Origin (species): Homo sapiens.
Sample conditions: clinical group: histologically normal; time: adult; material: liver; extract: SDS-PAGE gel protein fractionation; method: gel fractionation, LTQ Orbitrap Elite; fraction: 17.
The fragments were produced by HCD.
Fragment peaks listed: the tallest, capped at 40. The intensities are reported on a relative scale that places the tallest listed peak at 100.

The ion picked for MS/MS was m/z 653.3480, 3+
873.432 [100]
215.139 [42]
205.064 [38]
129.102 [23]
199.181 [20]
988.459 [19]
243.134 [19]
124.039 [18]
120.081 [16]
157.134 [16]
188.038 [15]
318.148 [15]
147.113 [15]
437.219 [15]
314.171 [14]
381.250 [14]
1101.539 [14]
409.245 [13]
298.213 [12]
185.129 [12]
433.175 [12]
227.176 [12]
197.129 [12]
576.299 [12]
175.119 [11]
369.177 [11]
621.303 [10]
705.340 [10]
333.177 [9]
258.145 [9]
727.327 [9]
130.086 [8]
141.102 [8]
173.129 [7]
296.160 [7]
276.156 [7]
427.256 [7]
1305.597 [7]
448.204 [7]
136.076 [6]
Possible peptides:
1) ELAILLGM[+15.9949]LDPAEKDEKG - 0.99
Mods: oxidation on M8
Monoisotopic mass: 1957.0078 Da
Intensity explained: 70%
Protein match: Peroxiredoxin-6 (PRDX6, P30041)
Taxon: Homo sapiens
Order taken from the database: E1-L2, G7-M8, P11-A12, E16-G18
Assignments: 333.177 is y3 +EKG | 448.204 is y4 +D | 576.299 is y5 +K | 705.340 is y6 +E | 873.432 is y8 +PA | 437.219 is y8²⁺ | 988.459 is y9 +D | 1101.539 is y10 +L | 1305.597 is y12 +GM[+15.9949] | 243.134 is b2 +EL | 314.171 is b3 +A | 427.256 is b4 +I | 296.160 is b3-H2O | 409.245 is b4-H2O | 215.139 is a2 | 157.134 is LA-CO internal | 185.129 is LA internal | 199.181 is IL-CO internal | 205.064 is GM[+15.9949] internal | 227.176 is IL internal | 258.145 is EK internal | 298.213 is LAI internal | 318.148 is LGM[+15.9949] internal | 433.175 is GM[+15.9949]LD internal